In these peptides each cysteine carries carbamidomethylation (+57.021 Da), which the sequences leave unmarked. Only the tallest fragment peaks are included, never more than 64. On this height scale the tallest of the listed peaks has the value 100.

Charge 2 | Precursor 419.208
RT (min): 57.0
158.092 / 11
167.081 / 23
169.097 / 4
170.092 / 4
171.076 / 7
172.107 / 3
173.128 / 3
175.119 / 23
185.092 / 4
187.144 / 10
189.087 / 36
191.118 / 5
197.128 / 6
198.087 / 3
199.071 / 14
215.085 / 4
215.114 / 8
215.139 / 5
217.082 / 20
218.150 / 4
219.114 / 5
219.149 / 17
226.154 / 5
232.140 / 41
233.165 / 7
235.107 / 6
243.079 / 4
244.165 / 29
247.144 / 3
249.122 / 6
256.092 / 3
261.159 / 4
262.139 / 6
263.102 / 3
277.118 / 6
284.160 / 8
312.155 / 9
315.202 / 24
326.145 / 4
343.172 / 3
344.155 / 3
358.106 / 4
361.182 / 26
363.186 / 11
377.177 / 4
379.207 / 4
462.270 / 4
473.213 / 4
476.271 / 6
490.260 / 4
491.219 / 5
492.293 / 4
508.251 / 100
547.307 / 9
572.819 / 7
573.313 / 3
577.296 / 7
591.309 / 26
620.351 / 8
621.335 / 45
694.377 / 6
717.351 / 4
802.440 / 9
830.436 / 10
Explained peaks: 175.119 = y(1); 232.140 = y(2); 361.182 = y(3); 508.251 = y(4); 621.335 = y(5); 217.082 = b(2); 158.092 = y(1)-NH3; 215.114 = y(2)-NH3; 343.172 = y(3)-H2O; 344.155 = y(3)-NH3; 199.071 = b(2)-H2O; 312.155 = b(3)-H2O; 189.087 = a(2); 187.144 = internal-TI-CO; 197.128 = internal-TI-H2O; 215.139 = internal-TI; 233.165 = internal-IF-CO; 249.122 = internal-FE-CO; 261.159 = internal-IF; 277.118 = internal-FE
Top candidate: DTIFEGR 99%
Modifications: none
Share of listed intensity explained: 55%
Source protein: MaoC domain protein (SPO3152, Q5LNQ1)
Location: 71-77
Species: Ruegeria pomeroyi
Measured neutral mass: 836.401 Da
Residues whose order the peaks leave open: D1-T2
Likely interfering peptide: AAFAITDK [z=2] - 262.139 = y(2); 363.186 = y(3); 476.271 = y(4); 547.307 = y(5); 694.377 = y(6)

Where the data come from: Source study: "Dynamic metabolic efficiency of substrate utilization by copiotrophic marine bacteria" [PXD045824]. The study covers Alteromonas macleodii and Ruegeria pomeroyi DSS-3. Protease used: trypsin. The instrument used was Orbitrap Fusion.